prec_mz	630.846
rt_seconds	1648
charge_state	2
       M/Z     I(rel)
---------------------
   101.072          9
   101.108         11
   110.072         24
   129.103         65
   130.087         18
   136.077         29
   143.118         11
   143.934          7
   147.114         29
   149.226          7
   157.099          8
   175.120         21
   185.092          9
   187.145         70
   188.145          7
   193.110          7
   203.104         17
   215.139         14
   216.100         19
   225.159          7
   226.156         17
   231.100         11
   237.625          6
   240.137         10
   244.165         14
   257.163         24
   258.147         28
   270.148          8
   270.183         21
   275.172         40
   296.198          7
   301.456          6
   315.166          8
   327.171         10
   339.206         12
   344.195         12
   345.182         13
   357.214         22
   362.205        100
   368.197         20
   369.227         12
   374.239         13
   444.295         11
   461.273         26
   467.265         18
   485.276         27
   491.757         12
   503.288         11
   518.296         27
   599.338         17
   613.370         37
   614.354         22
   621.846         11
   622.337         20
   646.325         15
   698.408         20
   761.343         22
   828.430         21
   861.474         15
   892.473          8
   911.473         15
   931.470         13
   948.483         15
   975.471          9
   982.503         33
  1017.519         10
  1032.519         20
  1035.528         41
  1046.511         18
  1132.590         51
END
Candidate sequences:
1) KPSSYVMVPRP (0.99)
Mods: none
Molecular formula: C57H93N15O15S
Bonds covered: 6 of 10
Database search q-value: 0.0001
Species: Saccharomyces cerevisiae
Observed mass: 1259.677 Da
Peaks accounted for: 101.108 (a1) | 136.077 (immonium Y) | 226.156 (b2) | 369.227 (y3) | 599.338 (y5) | 621.846 (p-H2O^2) | 622.337 (p-NH3^2) | 698.408 (y6) | 861.474 (y7) | 892.473 (b8) | 931.470 (y8-NH3) | 1017.519 (y9-H2O) | 1035.528 (y9) | 1132.590 (y10)

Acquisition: Sample organism: Saccharomyces cerevisiae. Proteins were proteolysed with trypsin. The fragmentation method was HCD.